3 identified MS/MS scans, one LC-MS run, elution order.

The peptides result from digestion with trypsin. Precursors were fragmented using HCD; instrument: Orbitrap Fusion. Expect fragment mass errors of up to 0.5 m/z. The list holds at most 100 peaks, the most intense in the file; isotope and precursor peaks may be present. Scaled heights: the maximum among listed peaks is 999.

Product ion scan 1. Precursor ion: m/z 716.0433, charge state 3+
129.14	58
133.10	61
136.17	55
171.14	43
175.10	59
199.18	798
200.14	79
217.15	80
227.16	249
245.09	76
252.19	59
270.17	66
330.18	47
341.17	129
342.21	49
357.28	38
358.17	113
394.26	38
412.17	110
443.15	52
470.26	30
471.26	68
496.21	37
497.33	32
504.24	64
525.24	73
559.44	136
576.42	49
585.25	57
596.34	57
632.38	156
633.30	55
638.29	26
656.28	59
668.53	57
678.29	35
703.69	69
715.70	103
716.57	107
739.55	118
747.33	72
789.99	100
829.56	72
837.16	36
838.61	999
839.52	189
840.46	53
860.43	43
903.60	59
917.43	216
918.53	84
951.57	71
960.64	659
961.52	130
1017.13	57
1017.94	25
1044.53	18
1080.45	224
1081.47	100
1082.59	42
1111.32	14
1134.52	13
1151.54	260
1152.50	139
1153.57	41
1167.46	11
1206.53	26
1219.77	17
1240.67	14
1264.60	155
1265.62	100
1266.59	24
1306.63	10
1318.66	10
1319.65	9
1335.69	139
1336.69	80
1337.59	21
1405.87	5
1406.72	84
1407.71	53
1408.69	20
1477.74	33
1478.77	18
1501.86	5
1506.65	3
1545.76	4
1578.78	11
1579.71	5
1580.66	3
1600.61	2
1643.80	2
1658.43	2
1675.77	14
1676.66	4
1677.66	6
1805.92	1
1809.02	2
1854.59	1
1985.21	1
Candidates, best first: {"IIN(+0.98)EPTAAALAYGLDKGTGNR": "90%"}
Mass error: +0.7 ppm
Neutral mass: 2145.108 Da
Fragment matches: 175.10 [y1], 504.24 [y5], 632.38 [y6], 747.33 [y7], 860.43 [y8], 917.43 [y9], 1080.45 [y10], 1151.54 [y11], 576.42 [y11²⁺], 1264.60 [y12], 1335.69 [y13], 668.53 [y13²⁺], 1406.72 [y14], 1477.74 [y15], 739.55 [y15²⁺], 1578.78 [y16], 789.99 [y16²⁺], 1675.77 [y17], 838.61 [y17²⁺], 559.44 [y17³⁺], 960.64 [y19²⁺], 1017.13 [y20²⁺], 227.16 [b2], 342.21 [b3], 471.26 [b4], 829.56 [y17-H2O²⁺], 951.57 [y19-H2O²⁺], 199.18 [a2], 136.17 [imm Y], 633.30 [y6 M+1], 918.53 [y9 M+1], 1081.47 [y10 M+1], 1152.50 [y11 M+1], 1265.62 [y12 M+1], 1336.69 [y13 M+1], 1407.71 [y14 M+1], 1478.77 [y15 M+1], 1579.71 [y16 M+1], 1676.66 [y17 M+1]

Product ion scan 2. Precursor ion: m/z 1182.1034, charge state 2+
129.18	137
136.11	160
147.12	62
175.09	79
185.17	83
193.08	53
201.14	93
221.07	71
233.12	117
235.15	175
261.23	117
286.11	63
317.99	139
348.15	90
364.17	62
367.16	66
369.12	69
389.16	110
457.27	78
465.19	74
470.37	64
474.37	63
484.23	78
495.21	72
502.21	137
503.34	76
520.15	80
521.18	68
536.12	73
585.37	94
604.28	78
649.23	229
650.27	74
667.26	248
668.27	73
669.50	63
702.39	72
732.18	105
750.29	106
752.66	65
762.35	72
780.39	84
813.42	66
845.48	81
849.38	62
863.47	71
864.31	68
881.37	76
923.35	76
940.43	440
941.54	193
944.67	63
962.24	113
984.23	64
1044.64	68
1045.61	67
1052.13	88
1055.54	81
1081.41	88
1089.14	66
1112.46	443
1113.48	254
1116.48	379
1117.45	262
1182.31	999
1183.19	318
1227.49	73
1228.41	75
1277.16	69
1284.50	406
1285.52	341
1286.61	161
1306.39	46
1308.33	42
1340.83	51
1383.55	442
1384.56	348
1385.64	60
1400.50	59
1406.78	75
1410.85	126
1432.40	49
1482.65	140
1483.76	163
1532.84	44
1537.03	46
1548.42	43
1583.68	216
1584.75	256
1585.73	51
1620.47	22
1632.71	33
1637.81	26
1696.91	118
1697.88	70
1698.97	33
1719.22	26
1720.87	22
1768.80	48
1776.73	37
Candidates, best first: {"IFSFTALTVVGDGN(+0.98)GRVGFGYGK": "98%"}
Mass error: -1.5 ppm
Neutral mass: 2362.192 Da
Fragment matches: 147.12 [y1], 367.16 [y3], 940.43 [y9], 1055.54 [y10], 1112.46 [y11], 1227.49 [y12], 1284.50 [y13], 1383.55 [y14], 1482.65 [y15], 1583.68 [y16], 1696.91 [y17], 1052.13 [y21²⁺], 348.15 [b3], 495.21 [b4], 667.26 [b6], 780.39 [b7], 881.37 [b8], 923.35 [y9-NH3], 649.23 [b6-H2O], 762.35 [b7-H2O], 863.47 [b8-H2O], 233.12 [a2], 136.11 [imm Y], 668.27 [b6 M+1], 941.54 [y9 M+1], 1113.48 [y11 M+1], 1285.52 [y13 M+1], 1384.56 [y14 M+1], 1584.75 [y16 M+1], 1697.88 [y17 M+1]

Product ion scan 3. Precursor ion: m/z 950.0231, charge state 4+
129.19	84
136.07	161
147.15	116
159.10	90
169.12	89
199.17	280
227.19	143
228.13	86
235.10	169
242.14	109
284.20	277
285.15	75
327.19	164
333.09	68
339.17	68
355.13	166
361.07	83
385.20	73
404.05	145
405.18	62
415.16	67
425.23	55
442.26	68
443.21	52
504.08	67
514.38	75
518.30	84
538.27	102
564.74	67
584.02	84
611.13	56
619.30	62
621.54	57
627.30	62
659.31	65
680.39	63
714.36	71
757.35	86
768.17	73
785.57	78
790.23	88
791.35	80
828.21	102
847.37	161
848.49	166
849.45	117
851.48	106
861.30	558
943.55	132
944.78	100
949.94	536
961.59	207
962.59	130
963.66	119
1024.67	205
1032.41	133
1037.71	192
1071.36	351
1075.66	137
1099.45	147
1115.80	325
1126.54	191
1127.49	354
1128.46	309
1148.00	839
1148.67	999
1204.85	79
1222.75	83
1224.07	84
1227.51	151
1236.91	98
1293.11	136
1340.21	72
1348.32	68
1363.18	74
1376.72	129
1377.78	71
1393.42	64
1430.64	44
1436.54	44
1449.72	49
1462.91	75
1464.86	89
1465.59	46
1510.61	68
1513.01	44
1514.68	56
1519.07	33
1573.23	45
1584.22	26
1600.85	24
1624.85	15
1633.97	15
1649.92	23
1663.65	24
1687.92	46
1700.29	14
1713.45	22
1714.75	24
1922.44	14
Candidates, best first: {"LIGAPPGYVGFDQGGLLTDAVIKHPHAVLLLDEIEK selected as M+1": "90%", "LIGAPPGYVGFDQ(+0.98)GGLLTDAVIKHPHAVLLLDEIEK": "10%"}
Deamidation and a 13C precursor both add about 1 Da.
Neutral mass: 3796.063 Da (M+1 peak)
Fragment matches (first sequence): 147.15 [y1], 518.30 [y4], 1376.72 [y12], 757.35 [y13²⁺], 1127.49 [y20²⁺], 1436.54 [y26²⁺], 1464.86 [y27²⁺], 1115.80 [y31³⁺], 1148.00 [y32³⁺], 227.19 [b2], 284.20 [b3], 355.13 [b4], 129.19 [y1-H2O], 199.17 [a2], 327.19 [a4], 1071.36 [y19²⁺ or y9], 136.07 [imm Y], 1377.78 [y12 M+1]